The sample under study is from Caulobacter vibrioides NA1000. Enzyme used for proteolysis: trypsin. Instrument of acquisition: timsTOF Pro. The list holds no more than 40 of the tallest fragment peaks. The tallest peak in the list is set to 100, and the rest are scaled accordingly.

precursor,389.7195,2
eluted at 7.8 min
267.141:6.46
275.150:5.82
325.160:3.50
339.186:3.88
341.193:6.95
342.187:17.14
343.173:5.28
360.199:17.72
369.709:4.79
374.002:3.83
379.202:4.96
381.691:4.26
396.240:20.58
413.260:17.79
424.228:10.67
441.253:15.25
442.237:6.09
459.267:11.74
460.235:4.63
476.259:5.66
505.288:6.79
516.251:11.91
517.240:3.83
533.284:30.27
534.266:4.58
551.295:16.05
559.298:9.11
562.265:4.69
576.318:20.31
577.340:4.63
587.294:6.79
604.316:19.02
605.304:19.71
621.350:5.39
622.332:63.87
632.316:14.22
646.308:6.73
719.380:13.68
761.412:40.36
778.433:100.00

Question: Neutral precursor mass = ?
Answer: First m/z − 1.00728, then × 2: 777.424 Da.

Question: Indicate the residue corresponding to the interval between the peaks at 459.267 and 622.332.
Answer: Subtraction gives 163.065, which matches the residue mass of tyrosine (Y) (163.063).

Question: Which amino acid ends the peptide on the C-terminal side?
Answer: Arginine, symbol R.

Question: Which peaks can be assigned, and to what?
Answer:
- y4, 360.199
- y5, 459.267
- y6, 622.332
- b4, 476.259
- b5, 533.284
- b5++, 267.141
- b6, 604.316
- y4-H2O, 342.187
- y4-NH3, 343.173
- y5-NH3, 442.237
- y6-NH3, 605.304
- b5-NH3, 516.251
- b6-NH3, 587.294
- a5, 505.288
- p, 778.433

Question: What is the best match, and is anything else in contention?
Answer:
1) RYVGGAR, 99%

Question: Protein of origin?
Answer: Alanine racemase (alr, Q9A7Q9), residues 358 to 364.